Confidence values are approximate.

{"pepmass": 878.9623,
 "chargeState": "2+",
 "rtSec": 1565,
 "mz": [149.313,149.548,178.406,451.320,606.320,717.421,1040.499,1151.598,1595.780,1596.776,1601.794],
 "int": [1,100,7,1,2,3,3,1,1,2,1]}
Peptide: [TMTpro]-WDTAFDHEK[TMTpro] 90%
PTMs: a TMTpro tag on the N-terminus and a TMTpro tag on K9
Formula: C68[13C]14H119N15[15N]4O23
Theoretical neutral mass: 1755.9077 Da
Precursor error: +1.3 ppm
Explained intensity: 7%
Bond coverage: 3 of 8
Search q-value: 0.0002
Species: Homo sapiens
Residues whose order the peaks leave open: W1-D2, T3-D6, H7-E8
Assignments: y1 at 451.320; y3 at 717.421; y7 at 1151.598; b2 at 606.320; b6 at 1040.499

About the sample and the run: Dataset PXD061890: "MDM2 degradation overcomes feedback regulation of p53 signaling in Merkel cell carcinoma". Sampled organism(s): Homo sapiens. Proteolysis was carried out with trypsin. Instrument: Orbitrap Fusion Lumos; fragmentation: HCD.